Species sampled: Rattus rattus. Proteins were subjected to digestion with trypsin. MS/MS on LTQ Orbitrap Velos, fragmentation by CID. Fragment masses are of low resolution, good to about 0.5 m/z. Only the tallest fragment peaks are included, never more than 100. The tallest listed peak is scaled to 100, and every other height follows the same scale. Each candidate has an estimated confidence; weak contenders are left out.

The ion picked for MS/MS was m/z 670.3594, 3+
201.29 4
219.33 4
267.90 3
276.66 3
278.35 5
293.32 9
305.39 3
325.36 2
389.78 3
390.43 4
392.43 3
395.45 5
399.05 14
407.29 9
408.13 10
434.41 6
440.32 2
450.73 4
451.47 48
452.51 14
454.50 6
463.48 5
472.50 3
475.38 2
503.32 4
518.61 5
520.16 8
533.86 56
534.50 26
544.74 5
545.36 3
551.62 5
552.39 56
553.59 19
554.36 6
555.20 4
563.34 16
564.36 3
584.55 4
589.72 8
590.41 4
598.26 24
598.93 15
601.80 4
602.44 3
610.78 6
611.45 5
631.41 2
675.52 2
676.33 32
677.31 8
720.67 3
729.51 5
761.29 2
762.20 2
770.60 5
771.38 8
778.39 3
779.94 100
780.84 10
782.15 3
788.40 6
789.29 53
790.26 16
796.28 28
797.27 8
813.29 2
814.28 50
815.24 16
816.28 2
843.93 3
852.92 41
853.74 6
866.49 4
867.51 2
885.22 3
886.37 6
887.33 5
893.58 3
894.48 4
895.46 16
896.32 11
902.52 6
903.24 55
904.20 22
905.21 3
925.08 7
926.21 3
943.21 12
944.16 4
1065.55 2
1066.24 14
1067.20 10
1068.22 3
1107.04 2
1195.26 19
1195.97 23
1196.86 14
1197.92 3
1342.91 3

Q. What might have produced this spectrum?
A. (+304.21)-EEIINYEFDTK(+304.21) (prob. 99%)

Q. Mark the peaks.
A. y1 at 451.47, y1 isotope at 452.51, b6 2+ at 533.86, y2 at 552.39, b2 at 563.34, b2 isotope at 564.36, b7 2+ at 598.26, y7 2+ at 610.78, b3 at 676.33, b3 isotope at 677.31, b10 2+ at 779.94, y10 2+ at 788.40, b4 at 789.29, b4 isotope at 790.26, y4-H2O at 796.28, y4-H2O isotope at 797.27, y4 at 814.28, y4 isotope at 815.24, b5 at 903.24, b5 isotope at 904.20, y5 at 943.21, y5 isotope at 944.16, b6 at 1066.24, b6 isotope at 1067.20

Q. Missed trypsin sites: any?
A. No.

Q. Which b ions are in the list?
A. b2, b3, b4, b5, b6, b7 and b10.

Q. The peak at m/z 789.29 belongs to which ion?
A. The m/z 789.29 peak is b4, meaning the first 4 residues (EEII), charge 1+.